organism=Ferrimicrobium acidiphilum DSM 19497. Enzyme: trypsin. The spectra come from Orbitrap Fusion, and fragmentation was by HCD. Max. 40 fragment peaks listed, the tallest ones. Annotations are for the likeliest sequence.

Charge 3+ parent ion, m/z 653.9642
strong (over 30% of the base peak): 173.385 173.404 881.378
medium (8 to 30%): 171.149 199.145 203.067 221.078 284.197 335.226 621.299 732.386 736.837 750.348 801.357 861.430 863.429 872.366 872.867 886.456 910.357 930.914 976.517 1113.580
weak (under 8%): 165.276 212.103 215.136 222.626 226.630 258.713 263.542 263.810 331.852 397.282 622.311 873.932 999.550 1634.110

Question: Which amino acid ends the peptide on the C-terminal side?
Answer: Arginine, symbol R.

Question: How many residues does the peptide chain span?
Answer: Its length is 16 residues.

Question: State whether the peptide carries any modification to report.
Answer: Yes. Modification list: carbamidomethylation on C3.

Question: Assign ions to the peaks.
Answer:
621.299 y5
750.348 y6
863.429 y7
976.517 y8
1113.580 y9
736.837 y12 2+
801.357 y13 2+
881.378 y14 2+
930.914 y15 2+
199.145 b2
872.366 y14-H2O 2+
872.867 y14-NH3 2+
171.149 a2
203.067 int(SD)

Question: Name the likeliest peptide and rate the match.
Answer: VVC(+57.02)EDDEHLLELMSDR
Reliability: very strong
Runners-up: none in contention